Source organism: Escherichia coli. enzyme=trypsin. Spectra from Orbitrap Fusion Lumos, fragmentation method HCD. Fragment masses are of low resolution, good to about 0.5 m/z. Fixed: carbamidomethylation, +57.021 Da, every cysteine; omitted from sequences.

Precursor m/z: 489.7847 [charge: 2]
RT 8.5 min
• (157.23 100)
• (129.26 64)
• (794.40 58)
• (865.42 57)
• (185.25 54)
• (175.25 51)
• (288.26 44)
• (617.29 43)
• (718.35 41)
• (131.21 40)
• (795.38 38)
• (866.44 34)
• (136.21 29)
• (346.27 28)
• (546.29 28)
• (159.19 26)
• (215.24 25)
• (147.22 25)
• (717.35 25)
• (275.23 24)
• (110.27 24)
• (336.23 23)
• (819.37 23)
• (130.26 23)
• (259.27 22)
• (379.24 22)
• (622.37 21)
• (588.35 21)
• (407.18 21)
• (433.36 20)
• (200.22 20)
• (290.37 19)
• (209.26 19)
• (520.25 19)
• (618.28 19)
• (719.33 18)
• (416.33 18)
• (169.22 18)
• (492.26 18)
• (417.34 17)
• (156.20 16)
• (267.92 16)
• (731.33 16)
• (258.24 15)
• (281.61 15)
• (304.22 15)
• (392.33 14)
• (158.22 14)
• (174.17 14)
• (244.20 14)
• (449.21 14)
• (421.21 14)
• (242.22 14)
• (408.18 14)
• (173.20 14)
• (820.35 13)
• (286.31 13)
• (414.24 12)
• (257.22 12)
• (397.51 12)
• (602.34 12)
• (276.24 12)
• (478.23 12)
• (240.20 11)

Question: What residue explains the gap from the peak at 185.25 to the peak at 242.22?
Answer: A difference of 56.97 is observed; it matches glycine (G), residue mass 57.02.

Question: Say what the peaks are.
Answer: y1 147.22 | y2 275.23 | y3 346.27 | y5 622.37 | y7 794.40 | y8 865.42 | y8^2 433.36 | b2 185.25 | b3 242.22 | b5 520.25 | y1-18 129.26 | y2-18 257.22 | y2-17 258.24 | a2 157.23 | imm. Y 136.21 | y7 13C 795.38 | y8 13C 866.44

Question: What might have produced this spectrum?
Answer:
1. IAGDYIAKK (confident)

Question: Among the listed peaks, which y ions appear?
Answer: y1, y2, y3, y5, y7 and y8.

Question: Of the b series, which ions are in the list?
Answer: b2, b3 and b5.